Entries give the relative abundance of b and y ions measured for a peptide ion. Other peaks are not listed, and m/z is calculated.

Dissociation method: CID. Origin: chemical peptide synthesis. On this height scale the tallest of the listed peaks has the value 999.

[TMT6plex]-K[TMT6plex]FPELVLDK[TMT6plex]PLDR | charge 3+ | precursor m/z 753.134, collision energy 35
{290.146, 10} y2,
{294.218, 20} b1^2+,
{367.752, 50} b2^2+,
{429.274, 809} y5^2+,
{480.800, 120} b4^2+,
{486.787, 20} y6^2+,
{500.283, 100} y4,
{537.342, 180} b5^2+,
{543.329, 80} y7^2+,
{586.876, 260} b6^2+,
{587.428, 30} b1,
{592.864, 40} y8^2+,
{643.418, 70} b7^2+,
{649.406, 150} y9^2+,
{700.931, 470} b8^2+,
{713.927, 10} y10^2+,
{734.497, 170} b2,
{762.453, 30} y11^2+,
{835.988, 30} y12^2+,
{857.541, 170} y5,
{879.560, 190} b9^2+,
{928.087, 30} b10^2+,
{960.592, 80} b4,
{972.568, 60} y6,
{984.629, 20} b11^2+,
{1042.142, 999} b12^2+,
{1073.676, 20} b5,
{1085.652, 60} y7,
{1172.744, 20} b6,
{1184.720, 20} y8,
{1285.828, 20} b7,
{1400.855, 370} b8,
{1523.899, 20} y11,
{1670.968, 10} y12

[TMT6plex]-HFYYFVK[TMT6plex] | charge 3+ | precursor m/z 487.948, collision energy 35
{188.642, 20} y1^2+,
{238.176, 20} y2^2+,
{257.652, 60} b2^2+,
{311.710, 160} y3^2+,
{339.184, 240} b3^2+,
{367.229, 70} b1,
{376.276, 829} y1,
{393.242, 150} y4^2+,
{420.716, 999} b4^2+,
{474.773, 140} y5^2+,
{475.344, 639} y2,
{494.250, 310} b5^2+,
{514.298, 90} b2,
{543.784, 559} b6^2+,
{548.307, 30} y6^2+,
{622.413, 310} y3,
{677.361, 270} b3,
{785.476, 100} y4,
{840.424, 200} b4,
{987.493, 50} b5

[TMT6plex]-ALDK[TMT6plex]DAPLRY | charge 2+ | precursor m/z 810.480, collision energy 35
{301.207, 20} b1,
{414.291, 20} b2,
{501.305, 50} b5^2+,
{529.318, 210} b3,
{536.824, 20} b6^2+,
{546.324, 230} y7^2+,
{548.319, 70} y4,
{603.838, 10} y8^2+,
{619.356, 969} y5,
{641.892, 30} b8^2+,
{660.380, 20} y9^2+,
{719.943, 180} b9^2+,
{734.383, 20} y6,
{886.576, 20} b4,
{1001.603, 999} b5,
{1072.640, 60} b6,
{1091.641, 210} y7,
{1206.668, 20} y8,
{1282.777, 10} b8,
{1319.752, 20} y9

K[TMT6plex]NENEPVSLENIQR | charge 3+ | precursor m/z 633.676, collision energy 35
{301.179, 20} b3^2+,
{303.178, 118} y2,
{416.262, 78} y3,
{422.722, 392} b5^2+,
{430.235, 59} y7^2+,
{471.248, 78} b6^2+,
{472.308, 98} b2,
{520.782, 353} b7^2+,
{528.296, 744} y9^2+,
{530.305, 157} y4,
{564.298, 176} b8^2+,
{592.817, 118} y10^2+,
{601.351, 999} b3,
{620.840, 235} b9^2+,
{649.839, 59} y11^2+,
{659.347, 255} y5,
{685.362, 255} b10^2+,
{715.394, 39} b4,
{742.383, 98} b11^2+,
{771.381, 39} y13^2+,
{772.431, 137} y6,
{798.925, 235} b12^2+,
{844.436, 392} b5,
{859.463, 196} y7,
{862.954, 274} b13^2+,
{958.532, 39} y8,
{1040.557, 20} b7,
{1055.584, 215} y9,
{1184.627, 20} y10

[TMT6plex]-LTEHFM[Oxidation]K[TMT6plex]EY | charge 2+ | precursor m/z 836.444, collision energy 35
{343.254, 280} b1,
{408.212, 24} y4^2+,
{429.240, 24} b5^2+,
{444.302, 183} b2,
{481.746, 24} y5^2+,
{550.276, 37} y6^2+,
{573.345, 719} b3,
{665.321, 122} y8^2+,
{668.382, 231} y3,
{681.386, 280} b7^2+,
{710.403, 439} b4,
{745.908, 999} b8^2+,
{815.417, 280} y4,
{857.472, 317} b5,
{962.485, 292} y5,
{1004.507, 97} b6,
{1099.544, 439} y6,
{1228.587, 122} y7,
{1329.635, 256} y8

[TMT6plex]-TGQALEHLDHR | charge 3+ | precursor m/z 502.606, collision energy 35
{175.119, 30} y1,
{312.178, 360} y2,
{339.178, 40} y5^2+,
{427.205, 30} y3,
{460.241, 20} y7^2+,
{483.764, 80} b7^2+,
{516.298, 20} b3,
{540.289, 80} y4,
{587.335, 70} b4,
{588.299, 40} y10^2+,
{597.819, 999} b9^2+,
{666.349, 50} b10^2+,
{677.348, 40} y5,
{700.419, 40} b5,
{806.390, 20} y6,
{829.462, 70} b6

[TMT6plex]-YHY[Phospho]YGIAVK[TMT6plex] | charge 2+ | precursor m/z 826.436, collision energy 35
{358.747, 50} y5^2+,
{376.276, 999} y1,
{393.234, 430} b1,
{440.279, 10} y6^2+,
{475.344, 519} y2,
{497.207, 40} b5^2+,
{530.292, 350} b2,
{546.381, 599} y3,
{553.749, 20} b6^2+,
{561.794, 10} y7^2+,
{589.268, 70} b7^2+,
{630.323, 290} y8^2+,
{659.465, 170} y4,
{716.487, 400} y5,
{773.322, 559} b3,
{879.550, 400} y6,
{936.385, 200} b4,
{993.407, 160} b5,
{1106.491, 519} b6,
{1122.580, 340} y7,
{1177.528, 460} b7,
{1259.639, 390} y8,
{1276.596, 589} b8

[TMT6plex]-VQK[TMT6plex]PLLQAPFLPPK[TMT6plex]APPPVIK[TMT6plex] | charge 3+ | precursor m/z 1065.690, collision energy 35
{329.239, 10} b1,
{343.244, 20} y4^2+,
{376.276, 80} y1,
{391.771, 10} y5^2+,
{440.297, 20} y6^2+,
{456.308, 10} b4^2+,
{457.297, 20} b2,
{489.360, 40} y2,
{512.850, 10} b5^2+,
{569.392, 40} b6^2+,
{633.421, 120} b7^2+,
{654.444, 70} y8^2+,
{668.939, 250} b8^2+,
{685.481, 60} y4,
{702.971, 70} y9^2+,
{717.466, 40} b9^2+,
{751.497, 999} y10^2+,
{782.534, 90} y5,
{791.000, 380} b10^2+,
{808.039, 90} y11^2+,
{814.555, 100} b3,
{847.542, 390} b11^2+,
{879.586, 549} y6,
{881.573, 30} y12^2+,
{896.068, 30} b12^2+,
{911.608, 20} b4,
{930.100, 130} y13^2+,
{944.595, 30} b13^2+,
{950.624, 130} y7,
{965.618, 100} y14^2+,
{1024.692, 120} b5,
{1029.648, 260} y15^2+,
{1086.190, 10} y16^2+,
{1123.224, 100} b14^2+,
{1137.776, 50} b6,
{1158.742, 350} b15^2+,
{1191.258, 100} y18^2+,
{1207.269, 30} b16^2+,
{1265.835, 90} b7,
{1304.322, 10} b18^2+,
{1307.881, 20} y8,
{1336.872, 210} b8,
{1353.856, 30} b19^2+,
{1369.887, 20} y19^2+,
{1404.934, 90} y9,
{1410.398, 60} b20^2+,
{1501.987, 440} y10,
{1580.993, 60} b10,
{1615.071, 20} y11,
{1694.077, 579} b11,
{1859.192, 30} y13

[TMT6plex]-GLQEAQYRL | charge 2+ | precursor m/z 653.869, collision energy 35
{287.192, 200} b1,
{400.276, 300} b2,
{451.266, 100} y3,
{528.334, 599} b3,
{579.325, 100} y4,
{588.322, 999} b8^2+,
{657.377, 300} b4,
{728.414, 400} b5,
{779.405, 200} y6,
{856.473, 999} b6,
{907.463, 300} y7,
{1019.536, 300} b7,
{1020.547, 200} y8